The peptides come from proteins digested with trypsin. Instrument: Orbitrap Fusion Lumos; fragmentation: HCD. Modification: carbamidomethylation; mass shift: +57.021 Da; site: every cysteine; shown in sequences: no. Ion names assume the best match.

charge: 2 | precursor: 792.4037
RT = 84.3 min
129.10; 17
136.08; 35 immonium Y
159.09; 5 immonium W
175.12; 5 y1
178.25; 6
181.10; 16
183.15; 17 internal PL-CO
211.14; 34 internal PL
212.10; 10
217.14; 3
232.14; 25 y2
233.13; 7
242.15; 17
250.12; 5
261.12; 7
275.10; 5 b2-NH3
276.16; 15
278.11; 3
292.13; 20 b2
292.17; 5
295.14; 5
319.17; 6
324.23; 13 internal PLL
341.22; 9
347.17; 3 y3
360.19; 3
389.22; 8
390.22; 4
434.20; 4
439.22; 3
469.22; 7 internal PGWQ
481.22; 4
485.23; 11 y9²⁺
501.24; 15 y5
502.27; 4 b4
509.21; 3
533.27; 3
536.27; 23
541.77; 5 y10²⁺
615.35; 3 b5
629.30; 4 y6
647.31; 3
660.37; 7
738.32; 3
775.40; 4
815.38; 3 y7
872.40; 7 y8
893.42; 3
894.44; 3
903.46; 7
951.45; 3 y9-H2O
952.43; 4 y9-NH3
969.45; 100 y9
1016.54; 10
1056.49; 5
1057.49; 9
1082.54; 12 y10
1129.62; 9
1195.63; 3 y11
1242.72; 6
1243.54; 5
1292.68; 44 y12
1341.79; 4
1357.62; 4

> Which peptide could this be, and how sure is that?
{"YQPLLPGWQPGDGR": 0.99}
Looks chimeric with: LQVILLQDGEVVTR (2+, m/z 791.96): b2 = 242.15; b3 = 341.22; y6 = 660.37; y7 = 775.40; y8 = 903.46; y9 = 1016.54; y10 = 1129.62